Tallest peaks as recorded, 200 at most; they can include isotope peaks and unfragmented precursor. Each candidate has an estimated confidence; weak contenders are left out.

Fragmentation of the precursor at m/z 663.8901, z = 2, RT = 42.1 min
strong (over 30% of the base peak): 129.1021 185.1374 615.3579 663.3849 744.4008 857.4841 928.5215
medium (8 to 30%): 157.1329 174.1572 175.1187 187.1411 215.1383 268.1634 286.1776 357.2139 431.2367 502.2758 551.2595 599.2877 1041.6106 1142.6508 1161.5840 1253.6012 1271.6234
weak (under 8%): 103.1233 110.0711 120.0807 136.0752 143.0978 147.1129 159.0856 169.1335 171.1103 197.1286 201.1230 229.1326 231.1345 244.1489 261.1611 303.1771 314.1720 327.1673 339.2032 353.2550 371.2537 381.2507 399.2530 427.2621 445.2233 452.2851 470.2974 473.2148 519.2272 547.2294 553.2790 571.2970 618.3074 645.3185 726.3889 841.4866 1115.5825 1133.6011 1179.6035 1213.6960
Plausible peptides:
* IATIALEIAQQR | 0.99
Mods: none
Mass error: -0.8 ppm
Matched intensity: 54%
Bonds covered: 11 of 11
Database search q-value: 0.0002
Order not fixed by the main ion series: none
Interpreted peaks:
  157.1329 a2
  175.1187 y1
  197.1286 int TI-18
  215.1383 int TI
  268.1634 b3-18
  286.1776 b3
  303.1771 y2
  314.1720 int ALE
  357.2139 int ATIA
  381.2507 b4-18
  431.2367 y3
  452.2851 b5-18
  470.2974 b5
  502.2758 y4
  615.3579 y5
  726.3889 y6-18
  744.4008 y6
  857.4841 y7
  928.5215 y8
  1041.6106 y9
  1142.6508 y10
  1213.6960 y11

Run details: Digestion of the proteins employed trypsin.